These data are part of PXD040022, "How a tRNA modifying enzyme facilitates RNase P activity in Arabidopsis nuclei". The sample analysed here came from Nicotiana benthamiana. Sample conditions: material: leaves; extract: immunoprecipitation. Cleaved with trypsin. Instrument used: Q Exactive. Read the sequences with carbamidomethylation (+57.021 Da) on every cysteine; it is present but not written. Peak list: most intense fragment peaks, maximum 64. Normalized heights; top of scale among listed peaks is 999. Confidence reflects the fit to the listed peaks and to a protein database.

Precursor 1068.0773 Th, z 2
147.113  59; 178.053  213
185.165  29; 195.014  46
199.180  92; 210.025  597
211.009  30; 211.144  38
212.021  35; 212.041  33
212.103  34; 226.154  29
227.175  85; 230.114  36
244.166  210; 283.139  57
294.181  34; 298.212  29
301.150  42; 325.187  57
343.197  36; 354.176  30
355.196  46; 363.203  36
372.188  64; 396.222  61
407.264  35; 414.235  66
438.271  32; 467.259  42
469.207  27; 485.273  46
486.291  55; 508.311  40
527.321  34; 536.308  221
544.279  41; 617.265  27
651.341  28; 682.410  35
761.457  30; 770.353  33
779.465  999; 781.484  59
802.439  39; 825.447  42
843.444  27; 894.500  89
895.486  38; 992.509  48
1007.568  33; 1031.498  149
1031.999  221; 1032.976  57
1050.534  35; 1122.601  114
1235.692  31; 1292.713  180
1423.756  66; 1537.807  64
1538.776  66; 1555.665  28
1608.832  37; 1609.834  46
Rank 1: IIAGTAANMGIDIDPPVLEPK
Match confidence: 0.99
Also possible: -
Mods: none | Molecular formula: C95H159N23O30S | Calculated mass: 2134.1344 Da | Precursor error: +2.6 ppm | Share of listed intensity explained: 54% | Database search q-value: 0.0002 | Order not fixed by the main ion series: G4-A6, P16-V17, L18-E19
Peak identities:
- y1, 147.113
- y2, 244.166
- y4, 486.291
- y6, 682.410
- y7, 779.465
- y8, 894.500
- y9, 1007.568
- y10, 1122.601
- y11, 1235.692
- y12, 1292.713
- y13, 1423.756
- y14, 1537.807
- y15, 1608.832
- b2, 227.175
- b3, 298.212
- b6, 527.321
- b9, 843.444
- y2-H2O, 226.154
- y3-H2O, 355.196
- y7-H2O, 761.457
- b5-H2O, 438.271
- a2, 199.180
- internal-AGT-H2O, 212.103
- internal-AGT, 230.114
- internal-PPV, 294.181
- internal-AGTA, 301.150
- internal-IAGT, 343.197
- internal-PPVL, 407.264
- internal-PPVLE, 536.308
- y15 isotope, 1609.834